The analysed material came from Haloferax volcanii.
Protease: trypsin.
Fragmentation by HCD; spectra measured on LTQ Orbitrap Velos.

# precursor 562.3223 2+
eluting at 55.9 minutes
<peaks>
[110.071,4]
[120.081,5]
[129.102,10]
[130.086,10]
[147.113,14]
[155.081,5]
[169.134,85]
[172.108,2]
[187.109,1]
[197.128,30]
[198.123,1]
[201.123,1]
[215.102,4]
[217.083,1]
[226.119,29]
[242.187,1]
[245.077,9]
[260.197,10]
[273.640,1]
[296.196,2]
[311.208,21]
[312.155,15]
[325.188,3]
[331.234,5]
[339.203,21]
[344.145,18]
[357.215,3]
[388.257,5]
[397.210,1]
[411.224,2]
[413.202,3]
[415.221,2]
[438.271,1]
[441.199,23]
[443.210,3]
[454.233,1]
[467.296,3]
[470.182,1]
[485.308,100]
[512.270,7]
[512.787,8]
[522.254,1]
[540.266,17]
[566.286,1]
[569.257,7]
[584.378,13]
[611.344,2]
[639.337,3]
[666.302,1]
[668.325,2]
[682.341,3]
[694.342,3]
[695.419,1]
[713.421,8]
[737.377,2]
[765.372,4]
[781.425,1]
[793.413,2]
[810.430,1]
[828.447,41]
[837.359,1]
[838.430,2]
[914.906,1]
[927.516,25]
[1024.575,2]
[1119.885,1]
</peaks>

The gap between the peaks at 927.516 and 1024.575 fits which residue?
The gap amounts to 97.059; the matching residue is proline (P) at residue mass 97.053.

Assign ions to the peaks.
147.113 = y1, 260.197 = y2, 331.234 = y3, 388.257 = y4, 485.308 = y5, 584.378 = y6, 713.421 = y7, 357.215 = y7²⁺, 828.447 = y8, 927.516 = y9, 1024.575 = y10, 512.787 = y10²⁺, 197.128 = b2, 296.196 = b3, 411.224 = b4, 540.266 = b5, 639.337 = b6, 793.413 = b8, 129.102 = y1-H2O, 130.086 = y1-NH3, 242.187 = y2-H2O, 810.430 = y8-H2O, 522.254 = b5-H2O, 169.134 = a2, 512.270 = a5, 611.344 = a6, 155.081 = internal PG, 187.109 = internal VD-CO, 215.102 = internal VD, 217.083 = internal DE-CO, 226.119 = internal PGA, 245.077 = internal DE, 312.155 = internal PVD, 325.188 = internal VPGA, 339.203 = internal PGAI, 344.145 = internal VDE, 441.199 = internal PVDE

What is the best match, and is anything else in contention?
VPVDEVPGAIK
Match probability: 99%